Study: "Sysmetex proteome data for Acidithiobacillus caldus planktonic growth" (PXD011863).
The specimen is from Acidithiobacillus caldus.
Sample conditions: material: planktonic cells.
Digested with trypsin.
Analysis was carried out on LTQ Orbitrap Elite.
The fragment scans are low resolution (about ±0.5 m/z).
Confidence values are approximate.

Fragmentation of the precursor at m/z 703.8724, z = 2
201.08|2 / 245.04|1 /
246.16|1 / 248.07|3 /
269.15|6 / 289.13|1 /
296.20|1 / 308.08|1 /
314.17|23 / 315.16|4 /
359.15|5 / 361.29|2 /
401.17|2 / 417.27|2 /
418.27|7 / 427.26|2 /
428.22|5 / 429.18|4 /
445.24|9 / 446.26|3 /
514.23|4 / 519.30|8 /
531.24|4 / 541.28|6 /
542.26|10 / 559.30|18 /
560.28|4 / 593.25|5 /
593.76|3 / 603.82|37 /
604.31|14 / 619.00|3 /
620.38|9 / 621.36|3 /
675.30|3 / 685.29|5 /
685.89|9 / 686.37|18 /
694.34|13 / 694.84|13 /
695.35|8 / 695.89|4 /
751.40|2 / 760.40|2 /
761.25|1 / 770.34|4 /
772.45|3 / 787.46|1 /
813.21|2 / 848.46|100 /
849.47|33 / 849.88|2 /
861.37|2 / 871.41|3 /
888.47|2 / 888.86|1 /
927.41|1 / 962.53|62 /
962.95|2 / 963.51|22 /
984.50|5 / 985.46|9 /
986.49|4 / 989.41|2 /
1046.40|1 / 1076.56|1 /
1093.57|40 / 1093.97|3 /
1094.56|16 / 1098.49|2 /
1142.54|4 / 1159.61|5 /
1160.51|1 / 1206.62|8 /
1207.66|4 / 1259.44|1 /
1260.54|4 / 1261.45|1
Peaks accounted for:
201.08,b2
248.07,y2
296.20,b3-H2O
314.17,b3
361.29,y3
401.17,y4-NH3
417.27,a4
418.27,y4
427.26,b4-H2O
428.22,b4-NH3
445.24,b4
446.26,b4 iso1
519.30,y5
531.24,a5
541.28,b5-H2O
542.26,b5-NH3
559.30,b5
560.28,b5 iso1
603.82,y11 2+
620.38,y6
621.36,y6 iso1
694.84,p-H2O 2+
770.34,b7-NH3
848.46,y8
849.47,y8 iso1
871.41,b8-NH3
888.47,b8
962.53,y9
989.41,b9
1093.57,y10
1142.54,b11-NH3
1159.61,b11
1160.51,b11 iso1
1206.62,y11
1207.66,y11 iso1
1260.54,b12
1261.45,b12 iso1
Hits:
1) SLIMNPMTTGLTK [confident, 99%]
Modifications: none | Elemental formula: C60H107N15O19S2 | Monoisotopic mass: 1405.7309 Da | Share of listed intensity explained: 70% | Bond coverage: 10 of 12